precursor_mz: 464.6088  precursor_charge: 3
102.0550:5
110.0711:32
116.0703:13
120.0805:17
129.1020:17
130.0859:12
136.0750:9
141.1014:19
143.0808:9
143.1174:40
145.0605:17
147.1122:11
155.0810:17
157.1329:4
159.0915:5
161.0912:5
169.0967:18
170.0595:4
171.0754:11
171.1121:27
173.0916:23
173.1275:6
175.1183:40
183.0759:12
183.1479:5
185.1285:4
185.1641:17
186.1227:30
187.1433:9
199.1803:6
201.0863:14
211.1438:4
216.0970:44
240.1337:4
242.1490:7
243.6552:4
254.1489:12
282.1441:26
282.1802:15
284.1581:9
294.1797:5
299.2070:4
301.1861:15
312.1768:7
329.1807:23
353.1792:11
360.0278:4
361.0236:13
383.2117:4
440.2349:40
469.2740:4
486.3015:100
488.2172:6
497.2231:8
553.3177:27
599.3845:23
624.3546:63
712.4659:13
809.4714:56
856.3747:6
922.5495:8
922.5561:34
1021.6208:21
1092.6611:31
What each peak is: y1 175.1183, y2 312.1768, y3 383.2117, y4 440.2349, y5 553.3177, y6 624.3546, y7 809.4714, y8 922.5561, y9 1021.6208, y10 1092.6611, b2 201.0863, b2-H2O 183.0759, b3-H2O 282.1441, b4-H2O 353.1792, a1 102.0550, a2 173.0916, int. AV-CO 143.1174, int. AI-CO 157.1329, int. AV 171.1121, int. AI 185.1285, int. AVA 242.1490, int. LK[Carbamidomethyl] 299.2070, immonium H 110.0711
Match: EAVAVLK[Carbamidomethyl]AIGAHR
Assignment confidence: probable
Modifications: carbamidomethylation on K7; Calculated monoisotopic mass: 1390.8045 Da; Precursor error: +0.1 ppm; Bond coverage: 11 of 12; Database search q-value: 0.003; Observed mass: 1390.805 Da; Order not fixed by the main ion series: E1-A2

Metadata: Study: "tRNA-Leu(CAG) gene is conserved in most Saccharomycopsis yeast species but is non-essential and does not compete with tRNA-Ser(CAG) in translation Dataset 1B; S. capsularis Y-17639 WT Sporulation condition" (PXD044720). Species of origin: Saccharomycopsis capsularis. Cells from YM agar (25 °C, 24 days) lysed and digested with LysC/trypsin using Preomics iST kit, with or without iST fractionation; C18 nanoLC, 60 or 180 min gradient, Q Exactive DDA top-12 HCD. Sample conditions: strain: Y-17639; genotype: wild type; material: cells; medium: YM agar; time: 24 days; condition: sporulation. Digest: trypsin. Spectra from Q Exactive. Charge deconvolution was applied to those fragments whose charge was readable.